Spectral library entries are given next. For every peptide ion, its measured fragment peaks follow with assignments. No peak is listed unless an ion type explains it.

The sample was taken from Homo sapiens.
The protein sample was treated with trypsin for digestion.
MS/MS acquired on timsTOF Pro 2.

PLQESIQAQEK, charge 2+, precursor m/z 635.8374
339.2070[145] [b3]
404.2070[177] [y3]
475.2460[237] [y4]
521.7710[202] [y9-H2O 2+]
555.2770[248] [b5]
586.2820[213] [y5-NH3]
603.3140[722] [y5]
650.3520[258] [b6-H2O]
716.3910[371] [y6]
786.3940[136] [y7-NH3]
803.4300[600] [y7]
915.4440[195] [y8-NH3]
932.4680[705] [y8]
1043.5100[179] [y9-NH3]
1060.5320[999] [y9]
1173.5950[444] [y10]
Confidence in the match: almost certain, 99%